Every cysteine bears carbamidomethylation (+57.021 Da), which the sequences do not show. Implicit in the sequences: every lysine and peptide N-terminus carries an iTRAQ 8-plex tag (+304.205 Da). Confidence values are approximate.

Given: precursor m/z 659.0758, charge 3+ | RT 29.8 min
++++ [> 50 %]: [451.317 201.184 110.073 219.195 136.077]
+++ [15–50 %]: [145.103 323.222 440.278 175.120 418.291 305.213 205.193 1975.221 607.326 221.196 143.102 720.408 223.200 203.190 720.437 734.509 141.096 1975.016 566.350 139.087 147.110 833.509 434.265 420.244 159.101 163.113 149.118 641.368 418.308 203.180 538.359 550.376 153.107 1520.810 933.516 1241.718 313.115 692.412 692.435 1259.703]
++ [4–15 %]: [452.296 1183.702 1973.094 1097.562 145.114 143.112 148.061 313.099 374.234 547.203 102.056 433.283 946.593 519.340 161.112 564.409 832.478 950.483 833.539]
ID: TSNLLLSHAGILK
Match confidence: almost certain
Calculated monoisotopic mass: 1974.2087 Da
Mass error: -1.6 ppm
Protein: Protein kinase domain-containing protein (CDK11, A0ABI8ADP5)
Protein positions: 543-555
Protein's organism: Felis catus
Fragment assignments: 451.317 [y1], 564.409 [y2], 734.509 [y4], 607.326 [b3], 720.408 [b4], 833.509 [b5], 946.593 [b6], 1241.718 [b9], 641.368 [b10-NH3^2], 1975.221 [prec], 110.073 [imm(H)], 305.213 [intact tag]

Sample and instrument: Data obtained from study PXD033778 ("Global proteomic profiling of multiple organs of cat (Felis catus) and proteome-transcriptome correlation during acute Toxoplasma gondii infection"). Origin (species): Felis catus. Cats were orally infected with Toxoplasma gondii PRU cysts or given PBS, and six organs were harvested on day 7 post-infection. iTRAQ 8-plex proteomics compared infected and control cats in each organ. The sample: time: 7 days post-infection. Digestion: trypsin. Instrument: TripleTOF 5600.